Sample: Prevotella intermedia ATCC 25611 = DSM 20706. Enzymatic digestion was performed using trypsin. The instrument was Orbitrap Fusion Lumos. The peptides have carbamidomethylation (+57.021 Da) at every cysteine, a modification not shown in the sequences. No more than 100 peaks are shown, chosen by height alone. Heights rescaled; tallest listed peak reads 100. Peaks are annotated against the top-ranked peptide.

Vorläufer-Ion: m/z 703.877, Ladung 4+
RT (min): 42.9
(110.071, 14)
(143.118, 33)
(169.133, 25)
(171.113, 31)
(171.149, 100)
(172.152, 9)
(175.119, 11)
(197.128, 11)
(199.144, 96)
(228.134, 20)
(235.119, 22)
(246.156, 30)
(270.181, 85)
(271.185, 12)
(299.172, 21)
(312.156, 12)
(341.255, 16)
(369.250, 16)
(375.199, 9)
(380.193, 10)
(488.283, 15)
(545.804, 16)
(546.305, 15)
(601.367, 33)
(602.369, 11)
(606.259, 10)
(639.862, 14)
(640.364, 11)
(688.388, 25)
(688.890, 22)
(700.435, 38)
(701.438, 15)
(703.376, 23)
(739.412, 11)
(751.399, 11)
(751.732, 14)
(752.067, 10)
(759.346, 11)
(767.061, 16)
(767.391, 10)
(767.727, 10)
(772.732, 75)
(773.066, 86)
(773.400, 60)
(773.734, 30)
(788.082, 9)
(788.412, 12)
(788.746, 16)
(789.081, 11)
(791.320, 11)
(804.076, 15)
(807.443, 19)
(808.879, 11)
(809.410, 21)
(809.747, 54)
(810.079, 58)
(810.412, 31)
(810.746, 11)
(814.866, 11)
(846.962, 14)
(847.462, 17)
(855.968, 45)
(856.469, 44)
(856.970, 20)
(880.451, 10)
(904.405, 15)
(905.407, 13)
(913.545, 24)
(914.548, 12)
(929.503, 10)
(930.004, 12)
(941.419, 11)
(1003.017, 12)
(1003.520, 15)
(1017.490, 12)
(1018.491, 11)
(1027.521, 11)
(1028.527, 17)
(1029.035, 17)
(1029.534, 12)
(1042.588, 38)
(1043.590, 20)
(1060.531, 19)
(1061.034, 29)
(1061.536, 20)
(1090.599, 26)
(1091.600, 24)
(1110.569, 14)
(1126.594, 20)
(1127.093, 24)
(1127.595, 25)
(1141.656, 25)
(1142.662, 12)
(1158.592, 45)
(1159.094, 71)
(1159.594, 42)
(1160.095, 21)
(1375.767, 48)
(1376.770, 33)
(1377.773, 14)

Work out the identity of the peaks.
110.071  H immonium
143.118  VA-CO internal
169.133  PV-CO internal
171.113  VA internal
171.149  a2
172.152  a2 13C
175.119  y1
197.128  PV internal
199.144  b2
228.134  VQ internal
235.119  PH internal
246.156  y2
270.181  b3
271.185  b3 13C
299.172  AVQ internal
312.156  PVD internal
341.255  a4
369.250  b4
375.199  y3
488.283  y4
601.367  y5
602.369  y5 13C
606.259  PVDM[+15.9949]F internal
639.862  y11(2+)
640.364  y11(2+) 13C
688.388  y12(2+)
688.890  y12(2+) 13C
700.435  y6
701.438  y6 13C
772.732  y20(3+)
773.066  y20(3+) 13C
773.400  y20(3+) 13C2
773.734  y20(3+) 13C3
807.443  y14(2+)
846.962  y15-H2O(2+)
847.462  y15-NH3(2+)
855.968  y15(2+)
856.469  y15(2+) 13C
856.970  y15(2+) 13C2
913.545  y8
914.548  y8 13C
929.503  y16(2+)
930.004  y16(2+) 13C
1003.017  y17(2+)
1003.520  y17(2+) 13C
1028.527  y18-CH4SO(2+)
1029.035  y18-CH4SO(2+) 13C
1029.534  y18-CH4SO(2+) 13C2
1042.588  y9
1043.590  y9 13C
1060.531  y18(2+)
1061.034  y18(2+) 13C
1061.536  y18(2+) 13C2
1126.594  y20-CH4SO(2+)
1127.093  y20-CH4SO(2+) 13C
1127.595  y20-CH4SO(2+) 13C2
1141.656  y10
1142.662  y10 13C
1158.592  y20(2+)
1159.094  y20(2+) 13C
1159.594  y20(2+) 13C2
1160.095  y20(2+) 13C3
1375.767  y12
1376.770  y12 13C
1377.773  y12 13C2

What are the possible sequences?
  VVAVQPVDM[+15.9949]FPHTPHVENVVLLEAR (99%)

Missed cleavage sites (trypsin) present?
No site was missed.